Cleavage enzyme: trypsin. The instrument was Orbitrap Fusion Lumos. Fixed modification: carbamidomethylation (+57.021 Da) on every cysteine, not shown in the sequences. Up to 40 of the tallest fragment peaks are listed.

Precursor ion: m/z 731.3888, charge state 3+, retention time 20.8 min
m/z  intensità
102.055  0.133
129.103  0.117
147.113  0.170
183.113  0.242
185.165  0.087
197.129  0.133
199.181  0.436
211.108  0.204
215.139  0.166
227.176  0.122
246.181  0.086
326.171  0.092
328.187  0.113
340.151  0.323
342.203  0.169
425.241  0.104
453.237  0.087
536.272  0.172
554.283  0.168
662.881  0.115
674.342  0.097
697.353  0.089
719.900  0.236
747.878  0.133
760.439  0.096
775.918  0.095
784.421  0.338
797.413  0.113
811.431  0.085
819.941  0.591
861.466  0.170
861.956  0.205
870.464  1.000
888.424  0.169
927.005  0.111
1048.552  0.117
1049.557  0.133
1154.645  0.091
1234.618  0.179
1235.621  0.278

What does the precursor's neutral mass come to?
Result 2191.145 Da; calc: (m/z − 1.00728) × 3.

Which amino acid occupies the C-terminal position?
That is lysine (K).

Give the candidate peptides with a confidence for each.
[-17.0265]-QVEITAENGLHTRPAAQFVK - 99%

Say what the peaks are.
870.464,y16++
819.941,y15++
784.421,y14++
340.151,b3+
183.113,a2+
719.900,y13++
861.956,y16-NH3++
211.108,b2+
536.272,b5-H2O+
861.466,y16-H2O++
147.113,y1+
342.203,VEI internal
554.283,b5+
215.139,IT internal
102.055,immonium E
197.129,y3++
129.103,y1-H2O+
662.881,y12++
927.005,y17++
425.241,a4+
760.439,y7+
1154.645,y10+
453.237,b4+
246.181,y2+
811.431,y15-NH3++

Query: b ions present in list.
b2, b3, b4 and b5.